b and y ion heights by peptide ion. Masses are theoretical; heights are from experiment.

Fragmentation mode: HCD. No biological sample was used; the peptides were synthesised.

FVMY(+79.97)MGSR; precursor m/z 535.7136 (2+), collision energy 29
175.119 <6> <y1>;
247.144 <19> <b2>;
262.151 <1> <y2>;
319.172 <5> <y3>;
412.645 <13> <y6²⁺>;
450.213 <11> <y4>;
462.179 <4> <y7²⁺>;
693.243 <22> <y5>;
824.283 <100> <y6>;
923.352 <9> <y7>

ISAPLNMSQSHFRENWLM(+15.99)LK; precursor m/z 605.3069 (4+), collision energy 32
147.113 <13> <y1>;
201.123 <36> <b2>;
260.197 <10> <y2>;
272.160 <1> <b3>;
369.213 <2> <b4>;
407.232 <11> <y3>;
492.919 <1> <y11³⁺>;
520.316 <3> <y4>;
553.295 <3> <y8²⁺>;
564.616 <2> <y13³⁺>;
596.340 <3> <b6>;
608.296 <5> <y14³⁺>;
626.829 <8> <y9²⁺>;
646.310 <14> <y15³⁺>;
684.005 <14> <y16³⁺>;
695.358 <39> <y10²⁺>;
706.396 <3> <y5>;
716.356 <100> <y17³⁺>;
735.370 <5> <b13²⁺>;
738.874 <10> <y11²⁺>;
740.035 <14> <y18³⁺>;
802.904 <9> <y12²⁺>;
814.413 <20> <b8>;
820.439 <2> <y6>;
846.420 <37> <y13²⁺>;
911.940 <26> <y14²⁺>;
968.961 <68> <y15²⁺>;
1025.504 <26> <y16²⁺>;
1074.030 <13> <y17²⁺>;
1252.651 <1> <y9>

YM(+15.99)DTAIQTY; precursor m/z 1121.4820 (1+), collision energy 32
182.081 <31> <y1>;
311.106 <84> <b2>;
411.187 <16> <y3>;
426.133 <93> <b3>;
527.181 <47> <b4>;
598.218 <100> <b5>;
711.302 <25> <b6>

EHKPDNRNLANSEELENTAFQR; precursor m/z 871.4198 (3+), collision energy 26
175.119 <4> <y1>;
267.109 <39> <b2>;
395.204 <12> <b3>;
521.283 <6> <y4>;
622.331 <4> <y5>;
688.837 <4> <b12²⁺>;
736.374 <8> <y6>;
753.358 <6> <b13²⁺>;
817.880 <4> <b14²⁺>;
865.416 <100> <y7>;
874.422 <4> <b15²⁺>;
978.500 <8> <y8>;
1003.488 <20> <y17²⁺>;
1061.001 <2> <y18²⁺>;
1107.543 <8> <y9>;
1109.528 <96> <y19²⁺>;
1173.575 <20> <y20²⁺>;
1323.618 <6> <y11>;
1437.661 <4> <y12>;
1508.698 <2> <y13>

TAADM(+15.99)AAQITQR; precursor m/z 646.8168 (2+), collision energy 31
173.092 <71> <b2>;
175.119 <71> <y1>;
244.129 <19> <b3>;
303.178 <14> <y2>;
359.156 <23> <b4>;
404.225 <72> <y3>;
467.742 <12> <y8²⁺>;
517.309 <48> <y4>;
525.256 <15> <y9²⁺>;
560.774 <8> <y10²⁺>;
577.229 <11> <b6>;
645.368 <69> <y5>;
716.405 <100> <y6>;
787.442 <88> <y7>;
934.477 <23> <y8>;
1049.504 <31> <y9>;
1120.542 <24> <y10>

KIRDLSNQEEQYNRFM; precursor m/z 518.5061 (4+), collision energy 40
150.058 <44> <y1>;
242.186 <28> <b2>;
297.127 <11> <y2>;
313.703 <6> <b5²⁺>;
357.219 <14> <b6²⁺>;
398.287 <6> <b3>;
414.240 <42> <b7²⁺>;
453.228 <25> <y3>;
478.270 <39> <b8²⁺>;
513.314 <17> <b4>;
542.791 <25> <b9²⁺>;
567.271 <100> <y4>;
607.312 <17> <b10²⁺>;
626.398 <14> <b5>;
713.430 <14> <b6>;
730.334 <89> <y5>;
827.473 <25> <b7>;
858.393 <31> <y6>;
955.532 <8> <b8>;
987.435 <6> <y7>;
1084.575 <3> <b9>

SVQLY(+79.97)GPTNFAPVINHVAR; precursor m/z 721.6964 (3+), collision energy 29
175.119 <3> <y1>;
187.108 <16> <b2>;
246.156 <3> <y2>;
315.166 <28> <b3>;
345.224 <3> <y3>;
355.209 <1> <y6²⁺>;
428.250 <6> <b4>;
453.269 <36> <y8²⁺>;
482.283 <4> <y4>;
488.788 <8> <y9²⁺>;
562.322 <3> <y10²⁺>;
596.326 <11> <y5>;
619.344 <4> <y11²⁺>;
671.280 <5> <b5>;
709.410 <10> <y6>;
718.394 <8> <y13²⁺>;
728.302 <2> <b6>;
746.905 <18> <y14²⁺>;
808.479 <4> <y7>;
868.419 <18> <y15²⁺>;
905.532 <100> <y8>;
924.961 <16> <y16²⁺>;
976.569 <17> <y9>;
1040.445 <6> <b9>;
1123.637 <7> <y10>;
1187.513 <1> <b10>;
1237.680 <4> <y11>

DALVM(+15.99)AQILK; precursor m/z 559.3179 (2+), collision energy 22
147.113 <18> <y1>;
187.071 <32> <b2>;
260.197 <15> <y2>;
300.155 <80> <b3>;
373.281 <11> <y3>;
399.224 <28> <b4>;
409.744 <29> <y7²⁺>;
466.286 <84> <y8²⁺>;
501.340 <10> <y4>;
501.804 <4> <y9²⁺>;
546.259 <9> <b5>;
572.377 <24> <y5>;
617.296 <5> <b6>;
719.412 <100> <y6>;
745.355 <5> <b7>;
818.480 <92> <y7>;
858.439 <9> <b8>;
931.565 <17> <y8>;
971.523 <8> <b9>